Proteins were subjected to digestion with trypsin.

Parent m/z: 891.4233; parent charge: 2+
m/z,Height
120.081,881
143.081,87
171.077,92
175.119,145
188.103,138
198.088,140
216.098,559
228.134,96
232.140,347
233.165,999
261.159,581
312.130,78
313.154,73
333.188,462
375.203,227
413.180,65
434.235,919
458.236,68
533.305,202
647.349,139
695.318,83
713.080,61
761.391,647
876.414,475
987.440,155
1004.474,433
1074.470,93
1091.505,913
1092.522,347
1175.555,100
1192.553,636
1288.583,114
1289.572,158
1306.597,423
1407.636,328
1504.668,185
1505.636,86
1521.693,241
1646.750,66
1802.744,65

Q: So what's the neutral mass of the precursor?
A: 1780.832 Da, found by subtracting 1.00728 from the m/z and multiplying the difference by 2.

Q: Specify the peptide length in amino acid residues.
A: Its length is 16 residues.

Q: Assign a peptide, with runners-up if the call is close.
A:
1. FLNTNTSQDNNVTTGR - 0.99

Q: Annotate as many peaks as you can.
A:
175.12,y1
232.14,y2
333.19,y3
434.24,y4
533.31,y5
647.35,y6
761.39,y7
876.41,y8
1004.47,y9
1091.51,y10
1192.55,y11
1306.60,y12
1407.64,y13
1521.69,y14
261.16,b2
375.20,b3
987.44,y9-17
1074.47,y10-17
1288.58,y12-18
1289.57,y12-17
695.32,y13-18^2
1504.67,y14-17
458.24,b4-18
233.17,a2
188.10,NT-28 internal
198.09,NT-18 internal
216.10,NT internal
228.13,LN internal
120.08,imm. F

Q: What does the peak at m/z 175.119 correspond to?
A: For m/z 175.119, the assignment is y1: the last residue (R), charge 1+.

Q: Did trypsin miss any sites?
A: No site was missed.

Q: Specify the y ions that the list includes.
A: y1, y2, y3, y4, y5, y6, y7, y8, y9, y10, y11, y12, y13 and y14.

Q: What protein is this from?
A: CTP synthase (pyrG, A0A918UQL3, Echinicola pacifica), residues 81 to 96.